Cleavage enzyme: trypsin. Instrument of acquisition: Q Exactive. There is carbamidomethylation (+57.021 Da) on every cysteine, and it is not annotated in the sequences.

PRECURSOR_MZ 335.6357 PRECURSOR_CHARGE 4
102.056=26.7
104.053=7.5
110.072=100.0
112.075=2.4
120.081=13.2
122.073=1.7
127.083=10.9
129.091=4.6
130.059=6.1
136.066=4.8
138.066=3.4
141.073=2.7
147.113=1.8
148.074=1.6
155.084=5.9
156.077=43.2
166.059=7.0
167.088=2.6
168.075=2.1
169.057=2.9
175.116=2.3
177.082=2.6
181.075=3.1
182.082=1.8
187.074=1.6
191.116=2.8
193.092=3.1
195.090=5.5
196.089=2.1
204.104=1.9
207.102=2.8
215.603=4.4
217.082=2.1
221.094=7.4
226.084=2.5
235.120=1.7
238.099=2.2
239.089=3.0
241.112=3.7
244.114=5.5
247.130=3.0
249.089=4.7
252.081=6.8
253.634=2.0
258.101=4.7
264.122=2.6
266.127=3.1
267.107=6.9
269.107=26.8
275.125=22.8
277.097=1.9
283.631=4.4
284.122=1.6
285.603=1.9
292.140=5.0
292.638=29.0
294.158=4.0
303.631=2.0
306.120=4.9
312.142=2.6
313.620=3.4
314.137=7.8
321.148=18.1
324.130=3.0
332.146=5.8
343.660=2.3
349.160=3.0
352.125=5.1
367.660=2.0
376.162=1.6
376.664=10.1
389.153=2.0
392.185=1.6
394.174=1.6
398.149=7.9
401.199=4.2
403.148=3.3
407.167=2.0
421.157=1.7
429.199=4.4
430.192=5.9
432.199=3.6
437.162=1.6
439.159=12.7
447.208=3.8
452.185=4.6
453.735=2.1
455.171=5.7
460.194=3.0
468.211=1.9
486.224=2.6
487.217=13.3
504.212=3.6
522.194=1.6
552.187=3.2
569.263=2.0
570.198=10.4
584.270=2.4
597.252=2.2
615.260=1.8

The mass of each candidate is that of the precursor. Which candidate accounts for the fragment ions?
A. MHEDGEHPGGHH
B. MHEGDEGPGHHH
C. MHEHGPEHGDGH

Pick B, MHEGDEGPGHHH. Matched b and y ion counts: 6 for A, 13 for B and 3 for C.

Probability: 99%
Assignments: {"imm. E": 102.056, "imm. M": 104.053, "imm. H": 110.072, "y1-H2O": 138.066, "y1": 156.077, "int(GH)": 195.090, "y3++": 215.603, "a2": 241.112, "y4++": 244.114, "int(HE)": 267.107, "b2": 269.107, "y2-H2O": 275.125, "int(EGP)": 284.122, "b5++": 285.603, "int(PGH)": 292.140, "y5++": 292.638, "int(HEG-H2O)": 306.120, "y6++": 321.148, "int(HEG)": 324.130, "int(GHH)": 332.146, "int(GPGH)": 349.160, "y7-H2O++": 376.664, "b3": 398.149, "int(PGHH)": 429.199, "y3": 430.192, "b4-H2O": 437.162, "int(HEGD)": 439.159, "b4": 455.171, "y4": 487.217, "b5-H2O": 552.187, "b5": 570.198, "y5": 584.270}